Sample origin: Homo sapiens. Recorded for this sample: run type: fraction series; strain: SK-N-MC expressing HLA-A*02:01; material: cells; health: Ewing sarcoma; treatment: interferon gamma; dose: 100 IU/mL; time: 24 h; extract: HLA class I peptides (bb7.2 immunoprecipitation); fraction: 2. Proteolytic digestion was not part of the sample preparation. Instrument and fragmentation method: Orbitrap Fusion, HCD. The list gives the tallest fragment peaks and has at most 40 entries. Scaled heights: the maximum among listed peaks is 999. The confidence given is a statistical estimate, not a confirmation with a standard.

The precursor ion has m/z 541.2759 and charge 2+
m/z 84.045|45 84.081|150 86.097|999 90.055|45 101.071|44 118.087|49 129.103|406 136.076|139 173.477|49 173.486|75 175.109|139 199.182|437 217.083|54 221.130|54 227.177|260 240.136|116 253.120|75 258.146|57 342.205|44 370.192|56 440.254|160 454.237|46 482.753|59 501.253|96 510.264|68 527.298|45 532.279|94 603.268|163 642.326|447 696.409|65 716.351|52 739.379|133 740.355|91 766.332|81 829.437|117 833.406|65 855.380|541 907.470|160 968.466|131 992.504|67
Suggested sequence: ILDTEKEYA (0.99)
Molecular formula: C48H76N10O18
Mass error: +3.1 ppm
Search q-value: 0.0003
Residues the ladder does not order: T4-E5, K6-E7
Peak labels:
90.055	y1+ +A
253.120	y2+ +Y
510.264	y4+ +KE
740.355	y6+ +TE
855.380	y7+ +D
968.466	y8+ +L
227.177	b2+ +IL
342.205	b3+ +D
829.437	b7+
992.504	b8+ +Y
199.182	a2+
217.083	DT internal
240.136	EK-H2O internal
258.146	EK internal
84.045	imm(E-H2O)
84.081	imm(K-NH3)
86.097	imm(L/I)
136.076	imm(Y)
Further peaks fit a co-eluting peptide: RLQEDPPAGV, 2+, precursor 541.29. Ions: y1+ 118.087, y2+ 175.109, y5+ 440.254, b4+ 527.298, b5+ 642.326, b6+ 739.379, b8+ 907.470